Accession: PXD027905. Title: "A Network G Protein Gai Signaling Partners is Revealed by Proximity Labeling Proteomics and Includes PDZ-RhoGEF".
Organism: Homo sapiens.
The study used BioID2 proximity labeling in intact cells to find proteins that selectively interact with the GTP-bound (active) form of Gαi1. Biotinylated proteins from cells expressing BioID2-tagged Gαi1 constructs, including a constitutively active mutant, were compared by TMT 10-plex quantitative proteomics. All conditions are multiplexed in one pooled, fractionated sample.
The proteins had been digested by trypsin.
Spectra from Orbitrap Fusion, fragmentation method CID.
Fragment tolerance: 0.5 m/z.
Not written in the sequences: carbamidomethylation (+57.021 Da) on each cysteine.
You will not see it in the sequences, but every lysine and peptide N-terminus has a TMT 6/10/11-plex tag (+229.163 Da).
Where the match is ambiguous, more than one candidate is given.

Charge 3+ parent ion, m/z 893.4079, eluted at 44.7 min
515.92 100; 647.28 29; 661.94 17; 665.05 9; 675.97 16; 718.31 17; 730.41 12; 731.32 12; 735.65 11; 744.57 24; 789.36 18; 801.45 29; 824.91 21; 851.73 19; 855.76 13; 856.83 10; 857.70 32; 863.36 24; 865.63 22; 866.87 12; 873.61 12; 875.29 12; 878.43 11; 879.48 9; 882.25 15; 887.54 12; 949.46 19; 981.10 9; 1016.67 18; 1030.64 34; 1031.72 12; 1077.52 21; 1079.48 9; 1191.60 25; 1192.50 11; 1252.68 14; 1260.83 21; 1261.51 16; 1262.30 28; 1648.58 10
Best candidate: GKSPSDCCHNQCAAGCTGPR, probability 0.99
Modifications: only the fixed ones | Theoretical neutral mass: 2677.1983 Da | Error: +1.3 ppm | Matched intensity: 60% | Bonds covered: 10 of 19 | From protein: Epidermal growth factor receptor (EGFR, P00533) | Measured neutral mass: 2677.202 Da | Residues the ladder does not order: G1-S5, G15-P19
Assigned peaks: b6++ = 515.92, b6+ = 1030.64, b10++ = 801.45, y6+ = 647.28, y11+ = 1191.60, b11++ = 865.63, y10+ = 1077.52, y14++ = 824.91, y9+ = 949.46, y8+ = 789.36, b14++ = 1016.67, y7+ = 718.31, b8++ = 675.97, y15++ = 882.25, b19++ = 1252.68, b6+ M+1 = 1031.72, y15-H2O++ = 873.61, y11+ M+1 = 1192.50, y14+ = 1648.58, y12++ = 665.05, b13++ = 981.10